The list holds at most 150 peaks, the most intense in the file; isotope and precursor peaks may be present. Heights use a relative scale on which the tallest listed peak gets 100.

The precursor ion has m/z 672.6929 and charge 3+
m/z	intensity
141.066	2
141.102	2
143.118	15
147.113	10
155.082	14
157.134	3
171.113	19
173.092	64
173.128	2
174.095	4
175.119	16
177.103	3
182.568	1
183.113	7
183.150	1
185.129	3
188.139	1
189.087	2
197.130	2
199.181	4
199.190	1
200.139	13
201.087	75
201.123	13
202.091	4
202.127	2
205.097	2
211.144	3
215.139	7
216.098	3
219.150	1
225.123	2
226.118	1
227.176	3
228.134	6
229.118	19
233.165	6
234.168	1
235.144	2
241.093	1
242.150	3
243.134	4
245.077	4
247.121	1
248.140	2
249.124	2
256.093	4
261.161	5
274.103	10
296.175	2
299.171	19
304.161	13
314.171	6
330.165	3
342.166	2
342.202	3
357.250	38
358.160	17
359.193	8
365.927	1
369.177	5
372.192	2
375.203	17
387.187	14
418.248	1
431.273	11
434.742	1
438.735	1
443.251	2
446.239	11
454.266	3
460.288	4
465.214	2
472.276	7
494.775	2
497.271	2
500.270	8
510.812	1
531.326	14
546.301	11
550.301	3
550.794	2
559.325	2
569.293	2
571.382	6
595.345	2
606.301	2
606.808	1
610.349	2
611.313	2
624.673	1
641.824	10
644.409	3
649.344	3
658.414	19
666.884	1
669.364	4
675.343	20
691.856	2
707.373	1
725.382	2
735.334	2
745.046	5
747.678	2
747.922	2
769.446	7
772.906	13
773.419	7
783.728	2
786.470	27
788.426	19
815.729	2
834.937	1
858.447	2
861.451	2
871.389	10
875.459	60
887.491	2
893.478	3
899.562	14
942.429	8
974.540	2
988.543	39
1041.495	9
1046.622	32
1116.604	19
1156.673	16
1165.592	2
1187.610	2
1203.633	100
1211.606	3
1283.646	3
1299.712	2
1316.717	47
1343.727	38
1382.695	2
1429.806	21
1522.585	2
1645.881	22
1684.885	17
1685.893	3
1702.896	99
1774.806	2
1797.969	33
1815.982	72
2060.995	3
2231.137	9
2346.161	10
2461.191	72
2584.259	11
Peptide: AELGTDLLSQLSLEDQKR 99%
Chemical formula: C85H146N24O32
Monoisotopic mass: 2015.0535 Da
Error: +1.7 ppm
Bond coverage: 14 of 17
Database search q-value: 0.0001
Protein match: Structural maintenance of chromosomes protein 3 (Smc3, Q9CW03)
Measured neutral mass: 2015.057 Da
Order not fixed by the main ion series: A1-E2, T5-D6, Q16-K17
Fragment matches: [(1203.63, "y10"), (1702.90, "y15"), (201.09, "b2"), (1815.98, "y16"), (173.09, "a2"), (875.46, "y7"), (1316.72, "y11"), (988.54, "y8"), (1797.97, "y16-H2O"), (1645.88, "y14"), (1429.81, "y12"), (675.34, "y5"), (229.12, "internal-DL"), (171.11, "internal-LG"), (788.43, "y6"), (1116.60, "y9"), (1684.89, "y15-H2O"), (358.16, "internal-LED"), (175.12, "y1"), (143.12, "internal-LG-CO"), (387.19, "internal-LGTD"), (201.12, "internal-LS"), (431.27, "y3"), (546.30, "y4"), (274.10, "internal-GTD"), (183.11, "internal-LS-H2O"), (215.14, "internal-EL-CO"), (314.17, "b3"), (199.18, "internal-LL-CO"), (243.13, "internal-EL"), (245.08, "internal-ED"), (174.10, "a2 iso1"), (202.09, "b2 iso1"), (256.09, "internal-GTD-H2O"), (227.18, "internal-LL"), (330.17, "internal-TDL"), (342.20, "internal-DLL"), (1211.61, "b12-NH3"), (1685.89, "y15-H2O iso1"), (216.10, "internal-SQ"), (242.15, "internal-QL"), (173.13, "internal-LS-CO"), (494.78, "y8++"), (225.12, "internal-EL-H2O"), (202.13, "internal-LS iso1"), (443.25, "internal-TDLL")]

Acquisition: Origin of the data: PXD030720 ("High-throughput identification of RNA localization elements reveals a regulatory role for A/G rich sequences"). Taxonomy: Mus musculus. Desthiobiotinylated in vitro transcribed RNA probes on streptavidin beads incubated with differentiated CAD or N2a cell lysate; eluates TCA-precipitated, microwave-assisted trypsin digestion; nanoAcquity UPLC with Q Exactive, HCD; MaxQuant label-free. Conditions of this sample: material: RNA pull-down eluate from differentiated neuronal cell lysate; extract: desthiobiotinylated RNA affinity purification. Proteins were digested with trypsin. MS used: Q Exactive HF. The software merged each recognised isotope cluster into one peak at charge 1.